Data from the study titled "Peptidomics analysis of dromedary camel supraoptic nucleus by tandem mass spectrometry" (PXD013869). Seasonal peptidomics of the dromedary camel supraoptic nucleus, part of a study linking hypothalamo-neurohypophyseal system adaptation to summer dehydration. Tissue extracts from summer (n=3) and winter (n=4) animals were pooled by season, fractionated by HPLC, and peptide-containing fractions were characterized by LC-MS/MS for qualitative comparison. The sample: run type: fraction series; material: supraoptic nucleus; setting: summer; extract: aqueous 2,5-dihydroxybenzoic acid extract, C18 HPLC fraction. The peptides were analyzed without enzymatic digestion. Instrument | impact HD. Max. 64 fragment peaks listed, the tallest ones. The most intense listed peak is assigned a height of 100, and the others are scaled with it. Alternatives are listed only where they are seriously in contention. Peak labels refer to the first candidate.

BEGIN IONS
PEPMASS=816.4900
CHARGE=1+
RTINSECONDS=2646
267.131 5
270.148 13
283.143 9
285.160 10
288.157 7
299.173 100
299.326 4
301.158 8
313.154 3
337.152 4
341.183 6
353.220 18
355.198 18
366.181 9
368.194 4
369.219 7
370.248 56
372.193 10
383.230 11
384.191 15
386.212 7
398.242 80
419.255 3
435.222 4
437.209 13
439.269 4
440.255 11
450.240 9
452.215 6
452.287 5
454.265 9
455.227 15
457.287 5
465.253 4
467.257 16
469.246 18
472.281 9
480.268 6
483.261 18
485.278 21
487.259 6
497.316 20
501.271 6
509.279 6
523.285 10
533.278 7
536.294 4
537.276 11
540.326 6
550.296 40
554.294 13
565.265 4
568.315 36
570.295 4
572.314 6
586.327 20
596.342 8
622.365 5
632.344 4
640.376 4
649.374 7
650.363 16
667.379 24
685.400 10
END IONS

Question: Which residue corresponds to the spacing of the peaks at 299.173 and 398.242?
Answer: The interval measures 99.069 and matches valine (V), residue mass 99.068.

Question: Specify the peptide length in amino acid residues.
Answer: Residue count: 8.

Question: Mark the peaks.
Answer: 270.148 = internal VST-H2O | 283.143 = internal NVS-H2O | 285.160 = internal ANV | 288.157 = internal VST | 299.173 = b3 | 301.158 = internal NVS | 370.248 = a4 | 372.193 = internal ANVS | 398.242 = b4 | 419.255 = y4 | 457.287 = a5 | 467.257 = b5-H2O | 485.278 = b5 | 568.315 = b6-H2O | 586.327 = b6 | 667.379 = b7-H2O | 685.400 = b7

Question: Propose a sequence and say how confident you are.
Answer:
1. LANVSTVL (prob. 99%)